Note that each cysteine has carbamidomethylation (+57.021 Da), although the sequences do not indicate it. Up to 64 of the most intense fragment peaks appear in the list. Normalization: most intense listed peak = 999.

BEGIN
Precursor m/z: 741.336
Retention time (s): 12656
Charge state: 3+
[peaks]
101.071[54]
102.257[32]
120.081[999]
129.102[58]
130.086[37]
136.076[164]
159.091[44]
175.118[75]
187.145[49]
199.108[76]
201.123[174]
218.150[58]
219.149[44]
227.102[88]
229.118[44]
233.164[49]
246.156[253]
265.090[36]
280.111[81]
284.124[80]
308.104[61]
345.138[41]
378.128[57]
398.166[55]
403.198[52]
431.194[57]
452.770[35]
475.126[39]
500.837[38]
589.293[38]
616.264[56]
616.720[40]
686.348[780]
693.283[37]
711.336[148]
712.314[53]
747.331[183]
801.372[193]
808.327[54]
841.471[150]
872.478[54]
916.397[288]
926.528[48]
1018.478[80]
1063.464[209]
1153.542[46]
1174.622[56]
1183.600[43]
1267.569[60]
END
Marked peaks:
175.118	y1+ +R
246.156	y2+ +A
589.293	y5+ +EVD
686.348	y6+ +P
801.372	y7+ +D
916.397	y8+ +D
1063.464	y9+ +F
1267.569	y11+ +GF
747.331	y13++ +PE
345.138	b3+ +ENT
616.264	b6+ +AEA
398.166	b4-H2O+
711.336	b7-H2O+
712.314	b7-NH3+
199.108	internal PE-CO
201.123	internal EV-CO
227.102	internal PE
229.118	internal EV
284.124	internal PEG
378.128	internal FDD
431.194	internal PEGF
693.283	internal PEGFFD
120.081	F immonium
Best match: ENTAEALPEGFFDDPEVDAR, 99%
PTMs: none
Theoretical neutral mass: 2220.9811 Da
Share of listed intensity explained: 73%
Taxon: Homo sapiens
Measured neutral mass: 2220.986 Da
Order not shown by the fragments: E1-T3, A4-A6, P8-E9, G10-F11, E16-D18

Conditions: The sample comes from Homo sapiens. Recorded for this sample: fraction: 08. The peptides come from proteins digested with trypsin. Peptide fragmentation: HCD.